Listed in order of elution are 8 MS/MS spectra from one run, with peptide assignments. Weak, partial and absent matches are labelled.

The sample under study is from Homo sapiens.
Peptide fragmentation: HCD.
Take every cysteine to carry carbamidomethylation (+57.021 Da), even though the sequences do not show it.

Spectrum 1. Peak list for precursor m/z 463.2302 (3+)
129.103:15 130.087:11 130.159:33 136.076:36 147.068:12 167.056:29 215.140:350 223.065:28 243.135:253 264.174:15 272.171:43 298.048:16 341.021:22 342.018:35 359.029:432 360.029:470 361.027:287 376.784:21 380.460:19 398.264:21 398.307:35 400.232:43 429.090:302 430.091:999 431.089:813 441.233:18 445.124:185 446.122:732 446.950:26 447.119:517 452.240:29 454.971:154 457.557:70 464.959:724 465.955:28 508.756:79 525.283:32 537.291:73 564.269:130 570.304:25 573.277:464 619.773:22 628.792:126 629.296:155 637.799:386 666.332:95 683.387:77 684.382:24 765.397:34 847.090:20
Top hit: LEENHVEHQPR
Posterior probability: 99%
Modified residues: none
Calculated mass: 1386.6640 Da
Precursor mass error: +3.4 ppm
Assigned peaks:
- 573.28: y9^2
- 637.80: y10^2
- 215.14: a2
- 243.14: b2
- 629.30: y10-H2O^2 isotope
- 564.27: y9-H2O^2
- 628.79: y10-H2O^2
- 666.33: y5
- 508.76: y8^2
- 537.29: y4
- 457.56: p-NH3^3
- 272.17: y2
- 400.23: y3
- 765.40: y6

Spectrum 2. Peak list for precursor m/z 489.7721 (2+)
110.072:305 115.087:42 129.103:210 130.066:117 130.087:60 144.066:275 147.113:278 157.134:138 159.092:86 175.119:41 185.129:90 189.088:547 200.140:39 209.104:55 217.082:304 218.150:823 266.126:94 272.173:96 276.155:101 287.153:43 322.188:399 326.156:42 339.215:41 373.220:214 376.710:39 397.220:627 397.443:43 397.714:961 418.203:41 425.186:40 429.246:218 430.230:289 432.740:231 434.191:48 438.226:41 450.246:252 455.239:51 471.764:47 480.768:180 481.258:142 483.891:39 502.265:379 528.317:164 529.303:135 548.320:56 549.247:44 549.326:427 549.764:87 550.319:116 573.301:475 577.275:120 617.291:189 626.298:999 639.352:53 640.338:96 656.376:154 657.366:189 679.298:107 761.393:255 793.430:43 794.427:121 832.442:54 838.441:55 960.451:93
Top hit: LAHQVPN(+0.98)AK
Posterior probability: 99%
Modified residues: deamidation on N7
Calculated mass: 977.5294 Da
Precursor mass error: +0.2 ppm
Assigned peaks:
- 397.71: y7^2
- 218.15: y2
- 322.19: b3
- 110.07: imm. H
- 430.23: y4
- 147.11: y1
- 761.39: b7
- 450.25: b4
- 129.10: y1-H2O
- 657.37: y6
- 480.77: p-H2O^2
- 481.26: p-NH3^2
- 157.13: a2
- 529.30: y5
- 794.43: y7
- 640.34: y6-NH3
- 185.13: b2
- 130.09: y1-NH3
- 832.44: b8
- 200.14: y2-H2O

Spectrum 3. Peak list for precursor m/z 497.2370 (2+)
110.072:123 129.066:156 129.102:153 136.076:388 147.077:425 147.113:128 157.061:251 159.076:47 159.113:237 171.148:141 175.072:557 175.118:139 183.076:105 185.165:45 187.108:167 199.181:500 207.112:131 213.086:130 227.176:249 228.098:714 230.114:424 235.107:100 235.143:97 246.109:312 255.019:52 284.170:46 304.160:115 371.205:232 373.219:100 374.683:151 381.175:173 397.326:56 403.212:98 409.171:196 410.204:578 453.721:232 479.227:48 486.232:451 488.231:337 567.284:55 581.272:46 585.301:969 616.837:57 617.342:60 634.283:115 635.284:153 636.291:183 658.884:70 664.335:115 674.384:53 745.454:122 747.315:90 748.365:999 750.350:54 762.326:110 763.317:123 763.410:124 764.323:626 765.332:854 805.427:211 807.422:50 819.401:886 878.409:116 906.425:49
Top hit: SSAYVDSHK
Posterior probability: 99%
Modified residues: none
Calculated mass: 992.4563 Da
Precursor mass error: +3.1 ppm
Assigned peaks:
- 748.37: y6
- 585.30: y5
- 819.40: y7
- 228.10: b3-H2O
- 410.20: y7^2
- 175.07: b2
- 486.23: y4
- 147.08: a2
- 136.08: imm. Y
- 488.23: p-H2O^2
- 246.11: b3
- 157.06: b2-H2O
- 453.72: y8^2
- 371.21: y3
- 409.17: b4
- 381.18: a4
- 129.10: y1-H2O
- 374.68: y6^2
- 147.11: y1
- 110.07: imm. H
- 235.11: y4-NH3^2
- 567.28: y5-H2O
- 906.43: y8
- 159.08: int SA
- 284.17: y2

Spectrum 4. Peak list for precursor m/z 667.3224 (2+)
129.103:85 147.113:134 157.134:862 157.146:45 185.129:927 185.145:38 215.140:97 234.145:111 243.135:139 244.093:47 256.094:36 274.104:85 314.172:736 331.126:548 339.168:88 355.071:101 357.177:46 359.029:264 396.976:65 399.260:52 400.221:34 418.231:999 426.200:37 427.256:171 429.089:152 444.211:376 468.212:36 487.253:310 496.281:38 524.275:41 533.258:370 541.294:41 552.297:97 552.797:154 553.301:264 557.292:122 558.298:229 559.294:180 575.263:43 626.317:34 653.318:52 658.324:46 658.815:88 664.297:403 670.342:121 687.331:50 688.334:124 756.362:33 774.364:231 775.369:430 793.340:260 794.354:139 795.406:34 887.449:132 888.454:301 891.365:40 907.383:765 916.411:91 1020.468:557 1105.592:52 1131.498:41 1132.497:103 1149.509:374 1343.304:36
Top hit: ALELNEMDPSSK
Posterior probability: 99%
Modified residues: none
Calculated mass: 1332.6231 Da
Precursor mass error: +5.3 ppm
Assigned peaks:
- 418.23: y4
- 185.13: b2
- 157.13: a2
- 907.38: y8
- 314.17: b3
- 1020.47: y9
- 664.30: y6
- 1149.51: y10
- 533.26: y5
- 793.34: y7
- 427.26: b4
- 243.14: int LE
- 147.11: y1
- 670.34: b6
- 234.15: y2
- 215.14: int LE-CO
- 916.41: b8
- 339.17: int ELN-H2O
- 129.10: y1-H2O
- 399.26: a4
- 653.32: b6-NH3
- 244.09: int NE
- 357.18: int ELN
- 575.26: y10^2
- 524.28: b5-NH3
- 1131.50: y10-H2O
- 541.29: b5
- 400.22: y4-H2O

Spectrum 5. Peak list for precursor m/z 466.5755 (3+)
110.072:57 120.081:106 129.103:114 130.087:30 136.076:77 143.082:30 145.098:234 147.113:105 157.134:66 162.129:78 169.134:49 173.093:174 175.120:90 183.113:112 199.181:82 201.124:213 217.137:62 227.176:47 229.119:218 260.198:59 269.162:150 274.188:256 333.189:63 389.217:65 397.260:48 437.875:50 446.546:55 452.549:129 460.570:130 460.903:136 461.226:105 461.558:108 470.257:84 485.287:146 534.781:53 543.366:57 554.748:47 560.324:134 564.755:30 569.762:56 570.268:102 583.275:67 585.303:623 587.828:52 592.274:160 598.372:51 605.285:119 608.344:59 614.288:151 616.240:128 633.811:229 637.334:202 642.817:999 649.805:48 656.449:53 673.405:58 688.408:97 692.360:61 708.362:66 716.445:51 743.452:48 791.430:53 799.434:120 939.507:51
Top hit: LDTEEHIYHLK
Posterior probability: 99%
Modified residues: none
Calculated mass: 1396.6987 Da
Precursor mass error: +4.3 ppm
Assigned peaks:
- 642.82: y10^2
- 585.30: y9^2
- 633.81: y10-H2O^2
- 229.12: b2
- 201.12: a2
- 460.90: p-NH3^3
- 560.32: y4
- 460.57: p-H2O^3
- 129.10: y1-H2O
- 147.11: y1
- 470.26: y7^2
- 136.08: imm. Y
- 260.20: y2
- 673.41: y5
- 110.07: imm. H
- 569.76: b9^2
- 534.78: y8^2
- 939.51: y7
- 397.26: y3
- 130.09: y1-NH3

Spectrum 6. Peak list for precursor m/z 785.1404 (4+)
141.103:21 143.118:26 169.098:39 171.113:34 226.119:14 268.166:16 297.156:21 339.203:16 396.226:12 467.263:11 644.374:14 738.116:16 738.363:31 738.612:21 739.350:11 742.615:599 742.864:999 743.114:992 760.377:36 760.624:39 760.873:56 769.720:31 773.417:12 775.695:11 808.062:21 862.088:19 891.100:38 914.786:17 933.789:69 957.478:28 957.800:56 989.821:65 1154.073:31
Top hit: VAPAGASYNPSFEDHQTLLSAAHEVELQR
Posterior probability: 90%
Modified residues: none
Calculated mass: 3136.5214 Da
Precursor mass error: +3.5 ppm
Assigned peaks:
- 742.86: y27^4 isotope
- 743.11: y27^4 2nd isotope
- 742.62: y27^4
- 933.79: y25^3
- 989.82: y27^3
- 760.87: y28^4 2nd isotope
- 760.62: y28^4 isotope
- 891.10: y23^3
- 760.38: y28^4
- 171.11: b2
- 769.72: y20^3
- 1154.07: y20^2
- 143.12: a2
- 862.09: y22^3
- 914.79: y24^3
- 339.20: b4
- 268.17: b3
- 644.37: y5
- 396.23: b5
- 773.42: y6
- 467.26: b6

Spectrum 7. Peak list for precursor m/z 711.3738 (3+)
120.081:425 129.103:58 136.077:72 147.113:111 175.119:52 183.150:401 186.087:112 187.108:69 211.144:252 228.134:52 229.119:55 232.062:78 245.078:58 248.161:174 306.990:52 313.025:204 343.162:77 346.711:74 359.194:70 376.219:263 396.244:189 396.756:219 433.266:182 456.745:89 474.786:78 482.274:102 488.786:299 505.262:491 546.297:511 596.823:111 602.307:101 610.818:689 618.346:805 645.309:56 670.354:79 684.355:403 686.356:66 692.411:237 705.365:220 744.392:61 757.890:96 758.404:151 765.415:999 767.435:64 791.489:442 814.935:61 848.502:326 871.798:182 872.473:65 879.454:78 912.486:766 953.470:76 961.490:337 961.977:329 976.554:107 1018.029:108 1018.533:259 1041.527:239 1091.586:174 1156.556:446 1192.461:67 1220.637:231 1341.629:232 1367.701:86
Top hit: PLDRPLVGQDEFFLEQTK
Posterior probability: 99%
Modified residues: none
Calculated mass: 2131.0950 Da
Precursor mass error: +2.2 ppm
Assigned peaks:
- 765.42: y6
- 618.35: y5
- 912.49: y7
- 610.82: b11^2
- 546.30: b10^2
- 505.26: y4
- 1156.56: y9
- 120.08: imm. F
- 684.36: b12^2
- 183.15: a2
- 961.49: y16^2
- 848.50: b8
- 488.79: b9^2
- 376.22: y3
- 1018.53: y17^2 isotope
- 211.14: b2
- 1041.53: y8
- 692.41: b6
- 1341.63: y11
- 1220.64: b11
- 705.37: p-H2O^3
- 396.24: b7^2
- 1091.59: b10
- 248.16: y2
- 186.09: int GQ
- 147.11: y1
- 1018.03: y17^2
- 976.55: b9
- 482.27: b4
- 602.31: b11-NH3^2
- 757.89: b13^2
- 456.75: y7^2
- 1367.70: b12
- 346.71: b6^2
- 359.19: y3-NH3
- 129.10: y1-H2O
- 245.08: int DE
- 229.12: int LD

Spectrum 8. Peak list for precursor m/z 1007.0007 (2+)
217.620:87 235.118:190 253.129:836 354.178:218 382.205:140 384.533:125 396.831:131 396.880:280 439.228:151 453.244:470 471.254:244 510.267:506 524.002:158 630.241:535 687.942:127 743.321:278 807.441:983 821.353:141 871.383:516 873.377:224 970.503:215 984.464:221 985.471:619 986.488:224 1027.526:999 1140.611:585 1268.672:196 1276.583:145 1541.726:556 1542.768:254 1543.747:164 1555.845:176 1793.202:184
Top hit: NVASVCLQ(+0.98)IGYPTVASVPH
Posterior probability: 80%
Other possibilities: NVASVCLQIGYPTVASVPH isolated at M+1 - 10%
Assigned peaks (best match):
- 1027.53: y10
- 807.44: y8
- 253.13: y2
- 1140.61: y11
- 510.27: y5
- 453.24: b5-H2O
- 1542.77: y14
- 471.25: b5
- 986.49: b9
- 354.18: b4-H2O
- 970.50: y9
- 235.12: y2-H2O
- 439.23: y4